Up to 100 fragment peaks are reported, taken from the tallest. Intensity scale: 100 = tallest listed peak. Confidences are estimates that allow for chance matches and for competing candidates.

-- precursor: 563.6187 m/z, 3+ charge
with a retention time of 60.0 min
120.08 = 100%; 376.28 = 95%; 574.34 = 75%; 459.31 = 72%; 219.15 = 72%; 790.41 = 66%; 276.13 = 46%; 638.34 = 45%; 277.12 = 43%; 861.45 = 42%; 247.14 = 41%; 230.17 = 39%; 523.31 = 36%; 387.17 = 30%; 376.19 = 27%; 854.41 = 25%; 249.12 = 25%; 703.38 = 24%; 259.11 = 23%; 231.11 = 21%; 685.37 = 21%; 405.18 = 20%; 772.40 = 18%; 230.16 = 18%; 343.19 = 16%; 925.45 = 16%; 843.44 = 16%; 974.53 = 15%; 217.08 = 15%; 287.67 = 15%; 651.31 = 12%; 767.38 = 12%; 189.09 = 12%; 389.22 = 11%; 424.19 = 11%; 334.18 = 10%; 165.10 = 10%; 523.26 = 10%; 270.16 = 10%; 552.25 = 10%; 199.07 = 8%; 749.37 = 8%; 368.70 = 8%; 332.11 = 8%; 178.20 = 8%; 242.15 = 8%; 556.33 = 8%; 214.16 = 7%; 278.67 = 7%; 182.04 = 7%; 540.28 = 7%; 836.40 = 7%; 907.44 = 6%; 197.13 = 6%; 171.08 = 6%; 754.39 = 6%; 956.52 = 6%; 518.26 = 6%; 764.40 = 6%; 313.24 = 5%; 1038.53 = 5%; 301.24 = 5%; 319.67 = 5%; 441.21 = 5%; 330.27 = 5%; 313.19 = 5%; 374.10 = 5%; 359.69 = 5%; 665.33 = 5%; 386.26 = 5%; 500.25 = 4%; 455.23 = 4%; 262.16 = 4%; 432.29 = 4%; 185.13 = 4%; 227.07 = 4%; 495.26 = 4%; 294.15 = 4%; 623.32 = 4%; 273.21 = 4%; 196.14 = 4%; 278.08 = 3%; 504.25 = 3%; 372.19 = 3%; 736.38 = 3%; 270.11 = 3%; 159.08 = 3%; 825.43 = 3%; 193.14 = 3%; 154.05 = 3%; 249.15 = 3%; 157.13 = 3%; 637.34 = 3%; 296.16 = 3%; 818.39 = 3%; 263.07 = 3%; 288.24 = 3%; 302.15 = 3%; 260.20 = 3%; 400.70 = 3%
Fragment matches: 120.08 immonium F | 219.15 a2 | 230.16 y2-CH4SO++ | 230.17 cleaved tag | 247.14 b2 | 262.16 y2++ | 287.67 y3-CH4SO++ | 313.19 int QLA | 319.67 y3++ | 332.11 int SED | 376.19 b3 | 376.28 y1 | 387.17 int EFQ-H2O | 389.22 int FQL | 405.18 int EFQ | 424.19 int FEF | 459.31 y2-CH4SO | 495.26 a4 | 518.26 int EFQL | 523.26 b4 | 523.31 y2 | 552.25 int FEFQ | 574.34 y3-CH4SO | 623.32 a5 | 638.34 y3 | 651.31 b5 | 703.38 y4-CH4SO | 749.37 y4-H2O | 764.40 b6 | 767.38 y4 | 790.41 y5-CH4SO | 836.40 y5-H2O | 854.41 y5 | 861.45 y6-CH4SO | 907.44 y6-H2O | 925.45 y6 | 974.53 y7-CH4SO | 1038.53 y7
Sequence: VFEFQLASEDM[Oxidation]K[TMT6plex]
Estimated confidence: 0.99
Runners-up: -
Modified residues: oxidation on M11 and a TMT 6/10/11-plex tag on K12 | Precursor mass error: +0.7 ppm | Bond coverage: 10 of 11 | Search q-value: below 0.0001 | Source protein: 3-alpha-hydroxysteroid dehydrogenase type 1 (Akr1c14, Q91WT7) | Protein's organism: Mus musculus | Observed mass: 1687.834 Da

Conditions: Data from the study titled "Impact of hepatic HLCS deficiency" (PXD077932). Organism: Mus musculus. Recorded for this sample: run type: fraction series; material: liver; genotype: Hlcs floxed; time: 24 h fasted; tmt mix: eGFP-injected control and iCre-injected Hlcs liver knockout; fraction: 15. Protease: trypsin. Setup: Orbitrap Fusion Lumos, HCD.